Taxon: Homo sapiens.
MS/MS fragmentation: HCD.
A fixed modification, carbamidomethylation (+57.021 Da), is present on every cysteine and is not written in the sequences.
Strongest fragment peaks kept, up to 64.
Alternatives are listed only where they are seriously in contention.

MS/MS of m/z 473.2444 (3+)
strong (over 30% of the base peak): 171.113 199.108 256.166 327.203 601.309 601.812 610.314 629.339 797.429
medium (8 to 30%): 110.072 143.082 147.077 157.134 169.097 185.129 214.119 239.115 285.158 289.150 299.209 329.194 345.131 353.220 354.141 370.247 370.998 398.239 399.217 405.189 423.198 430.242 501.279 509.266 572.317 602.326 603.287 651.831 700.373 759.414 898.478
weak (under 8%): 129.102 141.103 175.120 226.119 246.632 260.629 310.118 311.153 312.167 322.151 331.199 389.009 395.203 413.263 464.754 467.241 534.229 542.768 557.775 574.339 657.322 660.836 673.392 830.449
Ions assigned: y1 175.120, y3 329.194, y4 430.242, y5 501.279, y6 572.317, y7 629.339, y8 700.373, y9 797.429, y9++ 399.217, y10 898.478, y13++ 610.314, y14++ 660.836, b2 199.108, b5++ 260.629, b6++ 311.153, b8++ 395.203, y3-NH3 312.167, y11-H2O++ 509.266, y13-H2O++ 601.309, y14-H2O++ 651.831, b6-H2O 603.287, a2 171.113, precursor-H2O+++ 467.241, internal-PA-CO 141.103, internal-AA 143.082, internal-PA 169.097, internal-PAG 226.119, internal-HT 239.115, internal-PSH 322.151, internal-TPSH 423.198, imm. H 110.072, y13-H2O++ isotope 601.812
Plausible peptides:
* PTPSHTPAGAATPGR | 99%
Mods: none; Calculated mass: 1416.7110 Da; Mass error: +0.3 ppm; Matched intensity: 61%; Protein match: Splicing factor 3B subunit 1 (SF3B1, O75533); Protein's organism: Homo sapiens; Neutral mass: 1416.711 Da; Residues whose order the peaks leave open: P3-H5, P13-G14